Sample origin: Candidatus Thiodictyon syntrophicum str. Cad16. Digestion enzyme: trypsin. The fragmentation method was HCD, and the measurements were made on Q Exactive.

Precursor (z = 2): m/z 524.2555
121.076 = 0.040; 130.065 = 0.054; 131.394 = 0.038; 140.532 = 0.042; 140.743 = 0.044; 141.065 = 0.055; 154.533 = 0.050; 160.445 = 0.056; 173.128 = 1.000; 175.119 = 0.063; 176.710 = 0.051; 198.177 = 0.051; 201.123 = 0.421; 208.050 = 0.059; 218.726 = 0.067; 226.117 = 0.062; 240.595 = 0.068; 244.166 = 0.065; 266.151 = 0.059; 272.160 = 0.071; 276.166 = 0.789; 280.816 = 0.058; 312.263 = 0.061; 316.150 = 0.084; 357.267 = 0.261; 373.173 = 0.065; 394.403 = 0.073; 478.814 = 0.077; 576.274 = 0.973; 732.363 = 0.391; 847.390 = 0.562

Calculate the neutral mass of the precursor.
The expression (m/z − 1.00728) × 2 evaluates to 1046.496 Da.

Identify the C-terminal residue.
Arginine [R].

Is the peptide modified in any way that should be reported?
No modifications to list.

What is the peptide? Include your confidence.
#1 SLDGVGGADTR (99%)

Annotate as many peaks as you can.
173.13,a2
175.12,y1
201.12,b2
276.17,y2
316.15,b3
373.17,b4
576.27,y6
732.36,y8
847.39,y9

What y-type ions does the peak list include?
y1, y2, y6, y8 and y9.

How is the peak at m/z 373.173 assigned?
Ion: b4. m/z: 373.173. Corresponds to the first 4 residues (SLDG), charge 1+.

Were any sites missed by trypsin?
Zero.

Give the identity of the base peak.
The annotation at m/z 173.128 is a2, which stands for the first 2 residues (SL), charge 1+, minus CO.